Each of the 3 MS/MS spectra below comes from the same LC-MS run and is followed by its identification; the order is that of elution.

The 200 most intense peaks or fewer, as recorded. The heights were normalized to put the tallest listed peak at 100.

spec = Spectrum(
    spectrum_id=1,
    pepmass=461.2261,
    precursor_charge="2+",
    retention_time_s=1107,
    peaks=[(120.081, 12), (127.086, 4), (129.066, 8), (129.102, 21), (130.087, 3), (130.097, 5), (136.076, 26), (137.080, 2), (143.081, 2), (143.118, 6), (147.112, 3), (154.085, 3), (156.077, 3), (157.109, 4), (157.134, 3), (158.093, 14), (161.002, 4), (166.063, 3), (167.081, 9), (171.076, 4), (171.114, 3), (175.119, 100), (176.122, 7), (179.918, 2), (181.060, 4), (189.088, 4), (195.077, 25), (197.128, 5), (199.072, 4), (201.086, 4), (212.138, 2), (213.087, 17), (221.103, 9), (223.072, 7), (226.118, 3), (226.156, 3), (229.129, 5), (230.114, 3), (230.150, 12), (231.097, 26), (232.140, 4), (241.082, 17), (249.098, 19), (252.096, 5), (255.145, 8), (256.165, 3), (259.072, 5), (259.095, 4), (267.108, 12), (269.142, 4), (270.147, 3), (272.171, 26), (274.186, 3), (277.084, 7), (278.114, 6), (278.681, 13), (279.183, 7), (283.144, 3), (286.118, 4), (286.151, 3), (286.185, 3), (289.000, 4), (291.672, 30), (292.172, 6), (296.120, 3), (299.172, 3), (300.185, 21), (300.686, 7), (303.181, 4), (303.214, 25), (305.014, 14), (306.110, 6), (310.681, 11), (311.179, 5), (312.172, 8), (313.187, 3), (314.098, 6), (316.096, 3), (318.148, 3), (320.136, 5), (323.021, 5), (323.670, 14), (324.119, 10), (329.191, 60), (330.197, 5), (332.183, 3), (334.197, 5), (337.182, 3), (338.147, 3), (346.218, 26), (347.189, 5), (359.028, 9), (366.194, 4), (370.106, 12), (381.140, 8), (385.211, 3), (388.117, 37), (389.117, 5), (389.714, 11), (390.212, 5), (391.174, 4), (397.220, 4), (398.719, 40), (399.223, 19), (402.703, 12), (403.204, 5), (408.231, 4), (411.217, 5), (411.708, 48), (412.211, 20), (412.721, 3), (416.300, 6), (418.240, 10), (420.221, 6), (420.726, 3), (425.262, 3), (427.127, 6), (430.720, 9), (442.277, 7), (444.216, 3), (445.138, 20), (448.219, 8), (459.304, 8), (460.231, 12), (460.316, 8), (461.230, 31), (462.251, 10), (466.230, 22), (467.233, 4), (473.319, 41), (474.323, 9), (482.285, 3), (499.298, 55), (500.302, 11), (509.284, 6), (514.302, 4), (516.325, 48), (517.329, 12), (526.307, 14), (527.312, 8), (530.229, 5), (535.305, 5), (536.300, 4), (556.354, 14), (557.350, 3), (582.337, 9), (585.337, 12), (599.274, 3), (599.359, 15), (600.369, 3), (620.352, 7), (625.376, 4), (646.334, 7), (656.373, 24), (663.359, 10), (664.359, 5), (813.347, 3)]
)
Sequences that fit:
1) EEM(+15.99)GIK(+43.01)R [90%]
Modified residues: oxidation on M3 and carbamylation on K6
Molecular formula: C36H64N12O14S
Theoretical neutral mass: 920.4386 Da
Cleavages seen: 5 of 6
Order taken from the database: none
Peak identities:
157.109 y1-18
158.093 y1-17
175.119 y1
176.122 y1 isotope
231.097 a2
241.082 b2-18
259.095 b2
300.185 y5-64(2+)
300.686 y5-64(2+) isotope
318.148 int. M(+15.99)GI
323.670 y5-17(2+)
329.191 y2-17
330.197 y2-17 isotope
332.183 y5(2+)
346.218 y2
388.117 b3-18
389.117 b3-18 isotope
442.277 y3-17
445.138 b4-18
459.304 y3
461.230 precursor(2+)
499.298 y4-17
500.302 y4-17 isotope
516.325 y4
517.329 y4 isotope
599.359 y5-64
646.334 y5-17
663.359 y5
664.359 y5 isotope

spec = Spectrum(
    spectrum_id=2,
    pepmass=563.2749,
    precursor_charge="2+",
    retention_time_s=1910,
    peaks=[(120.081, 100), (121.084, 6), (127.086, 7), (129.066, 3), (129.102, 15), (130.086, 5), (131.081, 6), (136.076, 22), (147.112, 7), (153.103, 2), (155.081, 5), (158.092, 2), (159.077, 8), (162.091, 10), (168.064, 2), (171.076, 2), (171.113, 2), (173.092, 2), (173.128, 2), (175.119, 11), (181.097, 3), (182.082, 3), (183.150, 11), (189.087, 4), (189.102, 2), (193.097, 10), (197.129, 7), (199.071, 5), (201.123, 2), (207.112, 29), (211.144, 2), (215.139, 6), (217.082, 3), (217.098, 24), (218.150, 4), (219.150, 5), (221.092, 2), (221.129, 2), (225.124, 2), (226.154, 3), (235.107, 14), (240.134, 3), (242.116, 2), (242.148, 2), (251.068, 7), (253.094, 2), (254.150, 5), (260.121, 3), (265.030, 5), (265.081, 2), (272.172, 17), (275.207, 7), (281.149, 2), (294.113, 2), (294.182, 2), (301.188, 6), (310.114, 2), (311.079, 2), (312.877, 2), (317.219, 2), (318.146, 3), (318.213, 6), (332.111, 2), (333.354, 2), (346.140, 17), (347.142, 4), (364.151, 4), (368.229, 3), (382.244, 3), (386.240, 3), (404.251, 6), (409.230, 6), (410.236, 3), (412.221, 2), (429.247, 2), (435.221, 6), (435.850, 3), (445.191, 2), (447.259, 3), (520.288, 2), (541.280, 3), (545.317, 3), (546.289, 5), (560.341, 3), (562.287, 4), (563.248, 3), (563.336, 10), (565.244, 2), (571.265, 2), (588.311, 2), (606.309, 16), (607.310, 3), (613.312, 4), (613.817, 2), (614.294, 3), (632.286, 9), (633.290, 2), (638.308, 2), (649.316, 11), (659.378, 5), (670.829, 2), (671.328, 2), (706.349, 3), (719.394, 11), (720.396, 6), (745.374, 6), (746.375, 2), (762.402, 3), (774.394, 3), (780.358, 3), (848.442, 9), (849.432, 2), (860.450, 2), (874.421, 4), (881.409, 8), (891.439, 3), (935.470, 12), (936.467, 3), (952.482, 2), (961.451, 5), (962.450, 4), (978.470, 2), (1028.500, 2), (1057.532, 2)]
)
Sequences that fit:
1) FSEISDEK(+43.01)K [85%]
2) none of these [15%]
Modified residues: carbamylation on K8
Molecular formula: C48H76N12O19
Theoretical neutral mass: 1124.5350 Da
Cleavages seen: 7 of 8
Order taken from the database: S5-D6
Peak identities:
120.081 Imm-F
121.084 Imm-F isotope
129.102 y1-18
130.086 y1-17
147.112 y1
173.128 int. IS-28
189.087 int. SE-28
199.071 int. SE-18
201.123 int. IS
207.112 a2
217.082 int. SE
217.098 b2-18
235.107 b2
301.188 y2-17
318.213 y2
332.111 int. SDE
346.140 b3-18
347.142 b3-18 isotope
364.151 b3
429.247 y3-18
445.191 int. EISD
447.259 y3
632.286 y5-17
633.290 y5-17 isotope
649.316 y5
745.374 y6-17
746.375 y6-17 isotope
762.402 y6
874.421 y7-17
891.439 y7
961.451 y8-17
962.450 y8-17 isotope
978.470 y8

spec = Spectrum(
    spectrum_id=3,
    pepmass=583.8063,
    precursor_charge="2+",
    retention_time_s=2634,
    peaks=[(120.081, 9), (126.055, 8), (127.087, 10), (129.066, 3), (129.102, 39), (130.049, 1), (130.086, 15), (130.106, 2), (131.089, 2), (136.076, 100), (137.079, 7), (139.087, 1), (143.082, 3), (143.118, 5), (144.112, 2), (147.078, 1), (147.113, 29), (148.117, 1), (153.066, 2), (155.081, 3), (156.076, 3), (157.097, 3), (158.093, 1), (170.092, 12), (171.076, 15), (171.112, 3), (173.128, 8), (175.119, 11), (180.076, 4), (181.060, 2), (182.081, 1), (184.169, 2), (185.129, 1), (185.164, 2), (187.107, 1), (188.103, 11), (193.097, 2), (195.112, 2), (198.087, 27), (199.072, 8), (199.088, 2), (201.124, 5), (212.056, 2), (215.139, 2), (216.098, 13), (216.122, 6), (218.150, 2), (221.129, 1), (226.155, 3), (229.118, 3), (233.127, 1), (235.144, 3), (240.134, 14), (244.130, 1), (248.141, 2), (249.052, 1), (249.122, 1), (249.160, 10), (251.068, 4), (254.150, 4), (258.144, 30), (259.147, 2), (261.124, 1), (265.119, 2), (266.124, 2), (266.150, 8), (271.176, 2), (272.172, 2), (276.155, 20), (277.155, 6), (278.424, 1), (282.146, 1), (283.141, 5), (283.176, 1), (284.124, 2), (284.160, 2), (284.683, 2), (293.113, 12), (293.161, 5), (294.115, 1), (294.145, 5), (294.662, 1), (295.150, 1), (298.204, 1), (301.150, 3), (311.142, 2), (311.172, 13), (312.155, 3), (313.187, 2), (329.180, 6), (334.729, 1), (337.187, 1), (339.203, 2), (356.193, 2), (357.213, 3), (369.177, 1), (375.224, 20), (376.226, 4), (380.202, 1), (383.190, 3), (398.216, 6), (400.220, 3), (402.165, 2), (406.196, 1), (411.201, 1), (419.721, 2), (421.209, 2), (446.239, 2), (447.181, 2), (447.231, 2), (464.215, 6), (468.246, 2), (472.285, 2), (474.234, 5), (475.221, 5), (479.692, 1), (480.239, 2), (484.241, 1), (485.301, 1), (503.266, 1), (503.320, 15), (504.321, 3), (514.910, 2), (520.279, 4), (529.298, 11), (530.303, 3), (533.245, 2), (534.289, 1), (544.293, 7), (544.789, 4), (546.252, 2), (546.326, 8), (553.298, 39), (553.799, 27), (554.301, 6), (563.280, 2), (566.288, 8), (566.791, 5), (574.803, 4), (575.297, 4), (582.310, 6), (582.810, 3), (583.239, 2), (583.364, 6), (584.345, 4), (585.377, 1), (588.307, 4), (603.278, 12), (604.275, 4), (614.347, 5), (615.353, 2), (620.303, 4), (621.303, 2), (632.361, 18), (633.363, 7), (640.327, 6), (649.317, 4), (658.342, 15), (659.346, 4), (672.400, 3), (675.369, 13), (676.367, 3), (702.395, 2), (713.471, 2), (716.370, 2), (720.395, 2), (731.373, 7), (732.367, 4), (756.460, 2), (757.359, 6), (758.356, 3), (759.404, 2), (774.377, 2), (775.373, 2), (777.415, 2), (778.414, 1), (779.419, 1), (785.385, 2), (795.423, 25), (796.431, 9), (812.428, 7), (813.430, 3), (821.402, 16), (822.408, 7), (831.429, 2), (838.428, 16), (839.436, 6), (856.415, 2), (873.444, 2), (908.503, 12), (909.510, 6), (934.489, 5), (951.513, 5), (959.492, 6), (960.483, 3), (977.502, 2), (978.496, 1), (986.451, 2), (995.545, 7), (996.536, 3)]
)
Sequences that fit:
1) QSLYEK(+43.01)VEK [90%]
Modified residues: carbamylation on K6
Molecular formula: C51H83N13O18
Theoretical neutral mass: 1165.5979 Da
Cleavages seen: 7 of 8
Order taken from the database: Q1-S2
Peak identities:
129.102 y1-18
130.086 y1-17
130.106 y1-18 isotope
131.089 y1-17 isotope
136.076 Imm-Y
137.079 Imm-Y isotope
147.113 y1
148.117 y1 isotope
173.128 int. SL-28
188.103 a2
198.087 b2-18
199.072 b2-17
201.124 int. SL
216.098 b2
229.118 int. VE
249.160 int. LY-28
258.144 y2-18
259.147 y2-18 isotope
265.119 int. YE-28
271.176 int. K(+43.01)V
276.155 y2
277.155 int. LY
283.141 int. EK(+43.01)-18
293.113 int. YE
294.115 int. YE isotope
301.150 int. EK(+43.01)
311.172 b3-18
312.155 b3-17
329.180 b3
357.213 y3-18
375.224 y3
376.226 y3 isotope
400.220 int. EK(+43.01)V
406.196 int. LYE
411.201 y6-17(2+)
419.721 y6(2+)
464.215 int. YEK(+43.01)
474.234 b4-18
475.221 b4-17
529.298 y4-17
530.303 y4-17 isotope
546.326 y4
563.280 int. YEK(+43.01)V
574.803 precursor-18(2+)
575.297 precursor-17(2+)
603.278 b5-18
658.342 y5-17
659.346 y5-17 isotope
675.369 y5
676.367 y5 isotope
774.377 b6-18
775.373 b6-18 isotope
821.402 y6-17
822.408 y6-17 isotope
838.428 y6
839.436 y6 isotope
873.444 b7-18
934.489 y7-17
951.513 y7

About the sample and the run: Enzymatic digestion was performed using trypsin.